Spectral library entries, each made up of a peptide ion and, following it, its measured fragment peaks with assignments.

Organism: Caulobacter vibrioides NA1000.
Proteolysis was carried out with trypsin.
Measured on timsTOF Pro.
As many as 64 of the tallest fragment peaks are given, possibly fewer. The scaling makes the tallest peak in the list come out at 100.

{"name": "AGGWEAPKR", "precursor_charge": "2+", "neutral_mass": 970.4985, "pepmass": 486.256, "mz": [226.154,233.102,234.123,244.091,244.106,244.161,257.113,266.119,272.171,278.085,278.109,291.670,294.079,303.217,311.118,343.206,344.169,359.138,366.219,369.119,383.241,393.185,394.219,400.266,401.260,420.182,422.199,422.710,429.163,450.120,454.725,458.186,458.247,466.272,470.721,471.303,471.697,487.913,487.927,511.172,517.288,582.326,584.812,586.307,600.344,601.371,602.355,615.285,615.323,632.317,654.307,667.270,729.356,746.356,786.425,796.404,827.384,843.406,843.443,843.452,877.429,900.470,953.482,971.502], "height": [7,5,6,5,4,4,7,4,7,5,5,5,5,5,4,5,9,4,4,5,6,6,6,13,8,7,9,17,7,7,5,4,5,5,8,36,8,5,4,4,51,5,4,4,47,6,11,13,7,35,5,5,6,46,8,7,5,42,8,29,4,8,34,100], "assignment": ["","","","","","","","","","","","y5-H2O^2","","y2","","","","","","","y3-NH3","","","y3","","","","","","","","","","","","y4","","","","","","","","","y5","","","","","","","","","","y6","","","","y7","","","y8","","precursor"]}
Estimated confidence: 0.99

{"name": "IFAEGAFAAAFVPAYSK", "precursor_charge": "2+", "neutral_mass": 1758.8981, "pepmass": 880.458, "mz": [233.164,234.144,258.107,259.179,286.171,329.151,332.162,332.195,333.189,344.188,359.171,361.185,387.166,387.194,390.199,391.196,397.202,405.178,413.180,419.191,431.197,434.248,450.231,452.206,458.205,460.257,476.215,508.254,529.240,544.277,547.286,561.302,562.291,565.300,571.288,590.294,607.322,618.290,623.282,632.337,650.321,664.362,667.385,694.318,695.308,710.386,718.344,735.379,736.361,765.350,807.400,811.437,878.440,882.470,882.496,949.484,953.517,968.936,998.040,1024.542,1038.528,1171.625,1385.707,1386.728], "height": [8,7,6,4,4,4,4,13,6,8,5,14,6,5,11,6,8,6,6,6,10,6,5,6,10,5,22,6,4,16,6,7,6,100,5,4,9,8,9,10,4,11,4,6,7,4,5,4,17,5,8,11,6,18,7,7,25,10,6,11,4,11,7,11], "assignment": ["a2","y2","internal AEG","","","","internal PAY","b3","","","","internal AFAA","","","","","y3","internal FAEG","","internal PAYS","","","y4-H2O","","","","","","","","y5-H2O","","","y5","b6-H2O","","","","","","","y6","","","","","b7-H2O","","b7","","b8","y7","b9","y8","","b10","y9","","","y10","","y11","",""]}
Estimated confidence: 0.99

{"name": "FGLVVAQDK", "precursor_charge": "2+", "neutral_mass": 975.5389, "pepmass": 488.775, "mz": [205.095,225.103,227.064,240.168,270.177,272.658,292.671,298.096,304.130,305.169,315.131,315.196,315.215,318.180,328.201,332.154,357.133,367.126,372.189,373.175,374.904,389.256,390.196,390.253,391.209,400.228,411.226,411.814,413.728,414.199,418.253,446.683,461.234,490.807,513.262,520.285,525.260,547.229,560.301,561.644,572.292,573.353,585.142,589.329,589.782,605.317,607.356,642.343,659.375,683.367,687.781,702.416,710.386,720.358,726.409,730.448,747.400,754.438,772.447,802.271,803.460,829.476,904.474,915.458], "height": [5,5,6,3,4,3,5,4,4,4,8,4,4,18,4,5,5,5,4,6,3,6,24,4,4,4,4,4,3,5,4,4,58,4,5,4,4,4,99,4,4,6,4,4,4,3,3,4,100,3,5,5,4,14,4,4,8,6,13,4,10,20,4,3], "assignment": ["b2","","","","","","","","","","internal AQD","","","b3","","","","","y3-H2O","y3-NH3","","","y3","","","","","","","internal VAQD","","","y4","","","","","","y5","","","","","","","","","y6-NH3","y6","","","","","","","","","y7-H2O","y7","","","y8","",""]}
Estimated confidence: 0.99